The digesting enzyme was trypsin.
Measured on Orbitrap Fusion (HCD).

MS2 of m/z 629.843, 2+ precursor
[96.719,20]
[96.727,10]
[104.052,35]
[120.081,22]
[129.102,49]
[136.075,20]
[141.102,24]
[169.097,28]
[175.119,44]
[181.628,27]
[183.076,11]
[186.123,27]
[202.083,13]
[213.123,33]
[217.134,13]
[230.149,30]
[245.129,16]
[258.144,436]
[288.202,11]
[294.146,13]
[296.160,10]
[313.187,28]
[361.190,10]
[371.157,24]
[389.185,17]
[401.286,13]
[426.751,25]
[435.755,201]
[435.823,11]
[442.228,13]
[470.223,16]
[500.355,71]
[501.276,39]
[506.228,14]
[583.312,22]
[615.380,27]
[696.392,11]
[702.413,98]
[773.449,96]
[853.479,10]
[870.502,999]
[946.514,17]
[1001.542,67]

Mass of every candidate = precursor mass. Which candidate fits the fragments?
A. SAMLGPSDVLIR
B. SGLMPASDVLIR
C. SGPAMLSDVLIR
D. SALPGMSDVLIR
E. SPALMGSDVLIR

B, i.e. SGLMPASDVLIR.

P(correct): 0.99
Peak labels: 175.12 = y1; 288.20 = y2; 401.29 = y3; 500.36 = y4; 615.38 = y5; 702.41 = y6; 773.45 = y7; 870.50 = y8; 435.76 = y8^2; 1001.54 = y9; 501.28 = y9^2; 258.14 = b3; 389.19 = b4; 853.48 = y8-17; 426.75 = y8-18^2; 230.15 = a3; 361.19 = a4; 141.10 = PA-28 internal; 169.10 = PA internal; 217.13 = LM-28 internal; 245.13 = LM internal; 371.16 = PASD internal; 470.22 = PASDV internal; 583.31 = PASDVL internal; 104.05 = imm(M)